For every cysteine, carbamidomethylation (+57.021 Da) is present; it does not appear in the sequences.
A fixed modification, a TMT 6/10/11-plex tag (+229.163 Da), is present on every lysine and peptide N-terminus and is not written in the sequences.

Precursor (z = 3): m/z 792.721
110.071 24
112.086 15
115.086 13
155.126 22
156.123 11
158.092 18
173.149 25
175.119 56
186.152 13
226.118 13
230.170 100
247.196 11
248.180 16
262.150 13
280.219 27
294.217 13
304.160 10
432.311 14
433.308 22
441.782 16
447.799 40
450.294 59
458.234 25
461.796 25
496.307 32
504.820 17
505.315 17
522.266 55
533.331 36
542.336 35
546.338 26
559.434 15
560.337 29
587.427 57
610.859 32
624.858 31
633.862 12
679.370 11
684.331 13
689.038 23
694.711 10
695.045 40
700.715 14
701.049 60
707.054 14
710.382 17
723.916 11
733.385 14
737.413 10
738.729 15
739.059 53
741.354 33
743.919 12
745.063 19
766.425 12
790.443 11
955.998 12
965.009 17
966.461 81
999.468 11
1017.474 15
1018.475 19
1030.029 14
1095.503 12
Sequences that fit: {"KPTHS(ph)QEPQGPEAM(ox)ER": "very likely, 95%"}
PTMs: phosphorylation on S5 and oxidation on M14
Formula: C91[13C]8H161N26[15N]2O35PS
Calculated mass: 2375.1347 Da
Matched intensity: 38%
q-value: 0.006
Protein: DNA-directed RNA polymerase I subunit RPA1 (POLR1A, O95602)
Location: 1485-1500
Observed mass: 2375.141 Da
Order not fixed by the main ion series: P2-H4, S5-M14
Fragment matches:
m/z 110.071: imm(H)
m/z 112.086: imm(R-NH3)
m/z 158.092: y1-NH3
m/z 175.119: y1
m/z 230.170: cleaved tag
m/z 294.217: b1++
m/z 304.160: y2
m/z 458.234: y4-CH4SO
m/z 461.796: b4++
m/z 496.307: b5-H3PO4++
m/z 559.434: a1
m/z 560.337: b6-H3PO4++
m/z 587.427: b1
m/z 624.858: b7-H3PO4++
m/z 684.331: y6-CH4SO
m/z 737.413: b9-H3PO4++
m/z 741.354: y7-CH4SO
m/z 966.461: y9-CH4SO
m/z 1095.503: y10-CH4SO

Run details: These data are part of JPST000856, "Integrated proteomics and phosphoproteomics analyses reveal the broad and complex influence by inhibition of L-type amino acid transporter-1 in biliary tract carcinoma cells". The sample was prepared from Homo sapiens. Sample conditions: strain: HuCCT1; material: biliary tract cancer cells; extract: IMAC phosphopeptide enrichment. Enzyme used for proteolysis: trypsin. Instrument | Q Exactive.